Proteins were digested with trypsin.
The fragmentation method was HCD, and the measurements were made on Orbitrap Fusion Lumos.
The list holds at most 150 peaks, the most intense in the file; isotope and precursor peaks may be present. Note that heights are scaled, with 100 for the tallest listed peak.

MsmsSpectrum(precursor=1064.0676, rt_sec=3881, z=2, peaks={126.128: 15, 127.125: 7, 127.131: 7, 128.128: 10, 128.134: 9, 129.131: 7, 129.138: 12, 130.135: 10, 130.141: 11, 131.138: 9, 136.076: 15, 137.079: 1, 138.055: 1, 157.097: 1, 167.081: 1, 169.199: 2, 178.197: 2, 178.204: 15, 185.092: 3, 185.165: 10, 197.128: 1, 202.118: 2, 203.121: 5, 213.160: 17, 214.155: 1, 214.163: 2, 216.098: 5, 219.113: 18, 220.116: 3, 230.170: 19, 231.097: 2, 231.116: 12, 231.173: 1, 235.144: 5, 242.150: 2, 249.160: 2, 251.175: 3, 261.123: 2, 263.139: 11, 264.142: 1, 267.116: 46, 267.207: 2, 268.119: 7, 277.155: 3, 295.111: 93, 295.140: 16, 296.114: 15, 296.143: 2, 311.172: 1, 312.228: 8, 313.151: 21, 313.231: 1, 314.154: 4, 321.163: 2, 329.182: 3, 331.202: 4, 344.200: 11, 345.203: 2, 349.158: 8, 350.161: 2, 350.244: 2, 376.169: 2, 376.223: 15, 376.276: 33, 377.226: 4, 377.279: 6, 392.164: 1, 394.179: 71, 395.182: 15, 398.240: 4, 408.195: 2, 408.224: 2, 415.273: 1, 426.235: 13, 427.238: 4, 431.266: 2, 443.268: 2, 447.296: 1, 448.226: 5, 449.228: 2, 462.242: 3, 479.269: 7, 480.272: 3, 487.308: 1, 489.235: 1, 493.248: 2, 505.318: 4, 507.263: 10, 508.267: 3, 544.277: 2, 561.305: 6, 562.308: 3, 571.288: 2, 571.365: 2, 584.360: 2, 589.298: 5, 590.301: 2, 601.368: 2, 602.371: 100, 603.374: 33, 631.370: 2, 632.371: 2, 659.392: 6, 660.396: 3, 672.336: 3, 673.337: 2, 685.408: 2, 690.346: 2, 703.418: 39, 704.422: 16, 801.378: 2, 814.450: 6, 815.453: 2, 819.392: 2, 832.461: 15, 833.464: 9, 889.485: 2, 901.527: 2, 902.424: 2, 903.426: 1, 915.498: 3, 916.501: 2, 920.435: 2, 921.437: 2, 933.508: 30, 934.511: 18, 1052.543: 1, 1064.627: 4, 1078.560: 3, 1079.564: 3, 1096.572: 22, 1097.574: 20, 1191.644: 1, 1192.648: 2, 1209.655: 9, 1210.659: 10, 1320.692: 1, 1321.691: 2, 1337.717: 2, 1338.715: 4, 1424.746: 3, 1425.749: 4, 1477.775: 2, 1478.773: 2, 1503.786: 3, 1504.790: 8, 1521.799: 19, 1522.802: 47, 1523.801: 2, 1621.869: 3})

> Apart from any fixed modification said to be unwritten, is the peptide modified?
Yes. Modification(s): a TMT 6/10/11-plex tag on K16.

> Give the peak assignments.
602.371 (y3), 295.111 (b2), 394.179 (b3), 267.116 (a2), 703.418 (y4), 376.276 (y1), 603.374 (y3 M+1), 933.508 (y6), 1096.572 (y7), 313.151 (PSQ internal), 1097.574 (y7 M+1), 230.170 (tag ion), 1521.799 (y11), 934.511 (y6 M+1), 213.160 (VL internal), 295.140 (PSQ-H2O internal), 704.422 (y4 M+1), 126.128 (reporter), 395.182 (b3 M+1), 832.461 (y5), 136.076 (imm. Y), 296.114 (b2 M+1), 426.235 (PSQL internal), 231.116 (MV internal), 129.138 (reporter), 344.200 (MVL internal), 130.141 (reporter), 128.128 (reporter), 130.135 (reporter), 185.165 (VL-CO internal), 1210.659 (y8 M+1), 507.263 (b4), 1209.655 (y8), 833.464 (y5 M+1), 131.138 (reporter), 128.134 (reporter), 312.228 (VLV internal), 127.131 (reporter), 268.119 (a2 M+1), 129.131 (reporter), 479.269 (a4), 127.125 (reporter), 377.279 (y1 M+1), 814.450 (y5-H2O), 203.121 (MV-CO internal), 216.098 (SQ internal), 589.298 (PSQLY internal), 1425.749 (y10 M+1), 427.238 (PSQL internal M+1), 505.318 (y2), 314.154 (PSQ internal M+1), 277.155 (LY internal), 1078.560 (y7-H2O), 915.498 (y6-H2O), 508.267 (b4 M+1), 1503.786 (y11-H2O), 185.092 (PS internal), 1424.746 (y10), 1079.564 (y7-H2O M+1), 329.182 (SQL internal), 480.272 (a4 M+1), 815.453 (y5-H2O M+1), 1321.691 (y9-NH3 M+1), 296.143 (PSQ-H2O internal M+1), 242.150 (QL internal), 590.301 (PSQLY internal M+1), 685.408 (y4-H2O), 690.346 (PSQLYT internal), 916.501 (y6-H2O M+1), 345.203 (MVL internal M+1), 214.163 (VL internal M+1), 249.160 (LY-CO internal), 584.360 (y3-H2O), 376.169 (b3-H2O), 1337.717 (y9), 231.097 (TE internal), 1192.648 (y8-H2O M+1), 443.268 (MVLV internal), 231.173 (tag ion M+1), 1320.692 (y9-NH3), 214.155 (QL-CO internal), 313.231 (VLV internal M+1), 137.079 (imm. Y M+1), 487.308 (y2-H2O), 311.172 (SQL-H2O internal), 1191.644 (y8-H2O), 197.128 (VP internal), 167.081 (PS-H2O internal), 157.097 (PS-CO internal)

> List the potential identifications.
YMVLVPSQLYTETPEK(+229.16) [0.99]

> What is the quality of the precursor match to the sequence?
The calculated m/z is 1064.0659, so the error is +1.6 ppm.

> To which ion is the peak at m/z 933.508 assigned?
The signal at m/z 933.508 is annotated y6: the last 6 residues (TETPEK), charge 1+.

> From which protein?
Murinoglobulin-1 (Mug1, P28665), residues 31 to 46; number of other genes with the same peptide: 2.